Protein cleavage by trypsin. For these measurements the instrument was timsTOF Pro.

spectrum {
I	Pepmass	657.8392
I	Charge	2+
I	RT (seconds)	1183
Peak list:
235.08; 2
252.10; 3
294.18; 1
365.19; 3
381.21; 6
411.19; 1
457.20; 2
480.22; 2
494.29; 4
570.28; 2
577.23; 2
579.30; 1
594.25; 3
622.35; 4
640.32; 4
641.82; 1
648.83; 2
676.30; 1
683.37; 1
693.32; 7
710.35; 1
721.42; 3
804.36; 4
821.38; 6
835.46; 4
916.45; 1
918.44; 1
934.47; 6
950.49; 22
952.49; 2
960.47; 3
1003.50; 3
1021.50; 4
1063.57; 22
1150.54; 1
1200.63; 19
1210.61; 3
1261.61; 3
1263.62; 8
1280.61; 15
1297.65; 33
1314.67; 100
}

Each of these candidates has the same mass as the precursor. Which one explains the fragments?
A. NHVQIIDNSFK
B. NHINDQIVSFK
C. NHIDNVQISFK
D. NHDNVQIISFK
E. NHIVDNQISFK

(C)
Matched b and y ions stand at 7 for A, 11 for B, 17 for C, 9 for D and 13 for E.

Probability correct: 99%
Annotation: b2-NH3 = 235.08; b2 = 252.10; y2 = 294.18; b3 = 365.19; y3 = 381.21; b7^2 = 411.19; int DNVQ = 457.20; b4 = 480.22; y4 = 494.29; b5-NH3 = 577.23; b5 = 594.25; y5 = 622.35; prec-H2O^2 = 648.83; b6-NH3 = 676.30; b6 = 693.32; y6 = 721.42; b7-NH3 = 804.36; b7 = 821.38; y7 = 835.46; b8-H2O = 916.45; b8 = 934.47; y8 = 950.49; b9-H2O = 1003.50; b9 = 1021.50; y9 = 1063.57; b10-H2O = 1150.54; y10 = 1200.63; prec = 1314.67